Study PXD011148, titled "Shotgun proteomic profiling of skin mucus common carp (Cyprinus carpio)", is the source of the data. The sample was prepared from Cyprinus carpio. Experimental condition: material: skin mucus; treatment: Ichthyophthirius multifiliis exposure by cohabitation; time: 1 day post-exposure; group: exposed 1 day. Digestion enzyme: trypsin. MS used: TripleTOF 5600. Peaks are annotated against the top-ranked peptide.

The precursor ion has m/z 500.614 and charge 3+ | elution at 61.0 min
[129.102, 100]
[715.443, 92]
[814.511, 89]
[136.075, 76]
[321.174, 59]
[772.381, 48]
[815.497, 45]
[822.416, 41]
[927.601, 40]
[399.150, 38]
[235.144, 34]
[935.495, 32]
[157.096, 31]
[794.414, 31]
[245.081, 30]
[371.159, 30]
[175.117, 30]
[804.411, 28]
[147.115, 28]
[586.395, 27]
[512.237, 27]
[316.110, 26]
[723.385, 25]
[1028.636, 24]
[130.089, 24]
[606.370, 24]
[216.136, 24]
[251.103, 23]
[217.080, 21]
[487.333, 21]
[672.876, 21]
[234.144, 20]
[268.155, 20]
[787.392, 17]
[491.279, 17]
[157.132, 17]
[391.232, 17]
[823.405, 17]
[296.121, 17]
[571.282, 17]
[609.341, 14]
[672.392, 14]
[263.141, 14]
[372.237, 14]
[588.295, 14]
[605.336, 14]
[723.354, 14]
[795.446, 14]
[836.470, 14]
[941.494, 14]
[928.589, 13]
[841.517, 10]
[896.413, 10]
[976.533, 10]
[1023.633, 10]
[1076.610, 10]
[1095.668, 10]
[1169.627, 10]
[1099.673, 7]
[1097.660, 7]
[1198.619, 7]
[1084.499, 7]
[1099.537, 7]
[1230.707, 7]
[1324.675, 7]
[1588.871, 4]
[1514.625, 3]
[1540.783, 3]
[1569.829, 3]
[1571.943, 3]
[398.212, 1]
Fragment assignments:
m/z 129.10: a2
m/z 715.44: y6
m/z 814.51: y7
m/z 927.60: y8
m/z 157.10: b2
m/z 175.12: y1
m/z 586.40: y5
m/z 316.11: internal DEA
m/z 1028.64: y9
m/z 487.33: y4
m/z 672.39: y12++
m/z 896.41: b9-H2O
m/z 1099.67: y10
Peptide call: GVDEATIVEVIAKR (65%); alternatively GVDEATIVEVLAKR (25%)
The I/L forms fit the peaks equally well.
Measured neutral mass: 1498.820 Da